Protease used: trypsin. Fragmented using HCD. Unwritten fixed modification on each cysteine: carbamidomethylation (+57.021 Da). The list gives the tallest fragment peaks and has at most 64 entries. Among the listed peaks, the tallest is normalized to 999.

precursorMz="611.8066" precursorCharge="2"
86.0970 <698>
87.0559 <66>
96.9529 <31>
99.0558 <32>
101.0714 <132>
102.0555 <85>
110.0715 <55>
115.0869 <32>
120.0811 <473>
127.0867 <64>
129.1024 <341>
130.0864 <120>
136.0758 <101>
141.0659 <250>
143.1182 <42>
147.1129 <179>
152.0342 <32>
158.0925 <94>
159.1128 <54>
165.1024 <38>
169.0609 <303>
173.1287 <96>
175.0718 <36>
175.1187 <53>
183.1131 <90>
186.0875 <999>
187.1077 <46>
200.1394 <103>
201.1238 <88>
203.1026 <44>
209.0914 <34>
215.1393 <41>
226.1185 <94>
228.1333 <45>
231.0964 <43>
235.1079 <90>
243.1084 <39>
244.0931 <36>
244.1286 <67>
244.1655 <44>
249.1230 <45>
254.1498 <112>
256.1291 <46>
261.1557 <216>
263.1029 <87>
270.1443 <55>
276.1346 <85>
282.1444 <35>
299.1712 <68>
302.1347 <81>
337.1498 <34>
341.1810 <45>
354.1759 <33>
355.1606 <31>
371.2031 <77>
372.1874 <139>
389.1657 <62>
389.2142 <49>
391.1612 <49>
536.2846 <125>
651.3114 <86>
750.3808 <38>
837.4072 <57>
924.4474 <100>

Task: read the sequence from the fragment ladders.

In neutral form, the 2+ precursor at m/z 611.8066 has a mass of 1221.599 Da.

Beginning at water plus a proton (19.018), read the y ions from the C-terminus:
y1 147.1129: +128.0951 = K
y2 261.1557: +114.0428 = N
y3 389.2142: +128.0585 = Q
y4 536.2846: +147.0704 = F
y5 651.3114: +115.0268 = D
y6 750.3808: +99.0694 = V
y7 837.4072: +87.0264 = S
y8 924.4474: +87.0402 = S
Going from the last y ion to the whole peptide (MH+): 298.16 = a gap (residues unknown)

Take a proton (1.007) as the start and read the b series from the N-terminus:
b2 186.0875: +185.0802 = a gap (could be A + N, or G + Q, in either order)
b3 299.1712: +113.0837 = L/I

That gives <185.0802>LSSVDFQNK; these steps do not settle the rest. Each L may be isoleucine.

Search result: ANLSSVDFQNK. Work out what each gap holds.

185.0802: AN, 185.080 by calculation
Peptide mass: 1221.599 Da (calculated).

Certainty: 99%
Matched peaks:
86.0970,immonium L/I
87.0559,immonium N
101.0714,immonium Q
120.0811,immonium F
129.1024,y1-H2O
130.0864,y1-NH3
147.1129,y1
158.0925,a2
159.1128,internal SV-CO
169.0609,b2-NH3
173.1287,internal LS-CO
175.0718,internal SS
183.1131,internal LS-H2O
186.0875,b2
187.1077,internal SV
200.1394,internal NL-CO
201.1238,internal LS
228.1333,internal NL
235.1079,internal DF-CO
243.1084,internal QN
244.1286,y2-NH3
261.1557,y2
263.1029,internal DF
276.1346,internal FQ
282.1444,b3-NH3
299.1712,b3
302.1347,internal SVD
371.2031,y3-H2O
372.1874,y3-NH3
389.1657,internal SSVD
389.2142,y3
391.1612,internal DFQ
536.2846,y4
651.3114,y5
750.3808,y6
837.4072,y7
924.4474,y8